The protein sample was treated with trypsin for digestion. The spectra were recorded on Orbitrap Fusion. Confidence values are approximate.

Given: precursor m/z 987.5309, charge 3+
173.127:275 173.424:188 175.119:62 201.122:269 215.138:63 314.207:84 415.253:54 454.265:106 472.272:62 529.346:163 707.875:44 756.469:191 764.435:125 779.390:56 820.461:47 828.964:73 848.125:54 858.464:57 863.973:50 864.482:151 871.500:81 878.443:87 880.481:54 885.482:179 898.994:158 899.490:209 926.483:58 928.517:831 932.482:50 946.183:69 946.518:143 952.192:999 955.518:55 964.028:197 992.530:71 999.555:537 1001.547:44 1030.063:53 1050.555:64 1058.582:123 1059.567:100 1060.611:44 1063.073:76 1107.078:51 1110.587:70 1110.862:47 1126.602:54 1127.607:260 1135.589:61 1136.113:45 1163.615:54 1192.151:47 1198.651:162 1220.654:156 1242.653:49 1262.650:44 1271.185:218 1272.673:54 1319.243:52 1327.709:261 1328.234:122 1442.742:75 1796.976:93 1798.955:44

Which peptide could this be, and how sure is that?
TVITGIEM(+15.99)FRKLLDEAQAGDNIGALLR - 99%

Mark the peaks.
* 173.13 = a_2
* 175.12 = y_1
* 201.12 = b_2
* 215.14 = int. IT
* 314.21 = b_3
* 415.25 = b_4
* 454.27 = b_5-H2O
* 472.27 = b_5
* 529.35 = y_5
* 756.47 = y_7
* 871.50 = y_8
* 898.99 = y_17++
* 899.49 = y_17++ isotope
* 928.52 = y_9
* 999.56 = y_10
* 1110.59 = y_11-NH3
* 1127.61 = y_11
* 1198.65 = y_12
* 1327.71 = y_13
* 1796.98 = y_17